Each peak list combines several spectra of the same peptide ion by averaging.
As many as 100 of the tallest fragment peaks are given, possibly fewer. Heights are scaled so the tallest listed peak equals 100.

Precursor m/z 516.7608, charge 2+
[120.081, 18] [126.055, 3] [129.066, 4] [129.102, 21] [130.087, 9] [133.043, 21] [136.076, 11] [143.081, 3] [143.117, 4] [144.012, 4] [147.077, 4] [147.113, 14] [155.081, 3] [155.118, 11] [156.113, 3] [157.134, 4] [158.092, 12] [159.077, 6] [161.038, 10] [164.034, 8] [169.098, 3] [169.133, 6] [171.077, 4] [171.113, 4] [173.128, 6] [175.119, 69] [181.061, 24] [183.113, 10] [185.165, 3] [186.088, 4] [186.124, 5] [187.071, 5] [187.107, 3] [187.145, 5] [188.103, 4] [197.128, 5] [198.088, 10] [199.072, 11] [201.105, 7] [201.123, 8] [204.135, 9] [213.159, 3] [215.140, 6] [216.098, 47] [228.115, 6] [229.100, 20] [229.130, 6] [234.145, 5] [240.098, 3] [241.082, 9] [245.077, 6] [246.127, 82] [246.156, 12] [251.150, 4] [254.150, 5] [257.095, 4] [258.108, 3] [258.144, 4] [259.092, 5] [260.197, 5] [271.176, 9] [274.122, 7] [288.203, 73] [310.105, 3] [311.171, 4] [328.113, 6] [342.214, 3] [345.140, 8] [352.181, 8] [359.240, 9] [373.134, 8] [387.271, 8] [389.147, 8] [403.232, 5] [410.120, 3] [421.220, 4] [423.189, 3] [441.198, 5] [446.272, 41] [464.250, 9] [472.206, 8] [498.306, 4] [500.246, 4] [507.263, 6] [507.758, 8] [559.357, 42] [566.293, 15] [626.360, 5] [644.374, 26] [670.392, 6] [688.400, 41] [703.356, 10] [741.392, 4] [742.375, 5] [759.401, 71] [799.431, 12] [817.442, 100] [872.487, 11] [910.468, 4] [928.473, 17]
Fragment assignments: 175.119 is y1 +R, 288.203 is y2 +I, 387.271 is y3 +V, 644.374 is y5 +EQ, 759.401 is y6 +D, 872.487 is y7 +L, 274.122 is b2 +C[+57.0215]L, 389.147 is b3 +D, 158.092 is y1-NH3, 271.176 is y2-NH3, 498.306 is y4-NH3, 626.360 is y5-H2O, 741.392 is y6-H2O, 742.375 is y6-NH3, 133.043 is a1, 246.127 is a2, 507.758 is parent-H2O++, 373.134 is internal DEQ, 472.206 is internal DEQV
Best match: C[+57.0215]LDEQVIR 99%
Molecular formula: C42H73N13O15S
Calculated mass: 1031.5070 Da
Intensity explained: 35%
Residues whose order the peaks leave open: E4-Q5

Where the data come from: The sample derives from Escherichia coli. Note that fragmentation was by HCD.